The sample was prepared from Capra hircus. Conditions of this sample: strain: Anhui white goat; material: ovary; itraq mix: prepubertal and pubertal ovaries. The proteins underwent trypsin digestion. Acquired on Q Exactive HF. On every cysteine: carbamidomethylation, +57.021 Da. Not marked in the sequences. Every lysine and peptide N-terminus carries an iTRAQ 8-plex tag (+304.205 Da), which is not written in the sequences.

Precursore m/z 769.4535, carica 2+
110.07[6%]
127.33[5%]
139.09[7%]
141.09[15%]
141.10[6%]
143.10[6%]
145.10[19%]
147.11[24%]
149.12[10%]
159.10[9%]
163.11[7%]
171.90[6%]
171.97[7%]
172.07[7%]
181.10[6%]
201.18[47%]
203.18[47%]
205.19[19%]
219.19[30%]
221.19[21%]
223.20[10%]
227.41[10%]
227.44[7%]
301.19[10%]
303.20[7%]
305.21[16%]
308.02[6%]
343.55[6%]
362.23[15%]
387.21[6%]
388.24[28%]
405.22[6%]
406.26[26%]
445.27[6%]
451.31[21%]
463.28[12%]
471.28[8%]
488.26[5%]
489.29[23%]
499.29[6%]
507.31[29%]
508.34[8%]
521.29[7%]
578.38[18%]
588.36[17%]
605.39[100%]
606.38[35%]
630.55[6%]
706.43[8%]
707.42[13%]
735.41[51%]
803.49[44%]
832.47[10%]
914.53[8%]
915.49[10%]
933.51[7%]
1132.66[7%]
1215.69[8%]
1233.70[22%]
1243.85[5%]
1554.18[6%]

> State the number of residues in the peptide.
Number of residues: 9.

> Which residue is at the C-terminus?
Lysine (K)

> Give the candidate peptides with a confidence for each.
TTVEPTPGK
Assignment confidence: very high, 99%

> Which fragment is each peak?
b1 406.26; y1 451.31; b2-H2O 489.29; b2 507.31; y2 508.34; a3 578.38; b3-H2O 588.36; y3 605.39; b3 606.38; y4 706.43; b4 735.41; y5 803.49; b5 832.47; y6-H2O 914.53; b6-H2O 915.49; b6 933.51; y8 1132.66

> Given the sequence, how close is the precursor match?
By calculation the m/z is 769.4559, which means an error of -3.1 ppm.

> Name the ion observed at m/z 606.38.
The peak at m/z 606.38 is the ion b3, which here means the first 3 residues (TTV), charge 1+.

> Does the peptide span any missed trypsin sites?
No missed cleavages.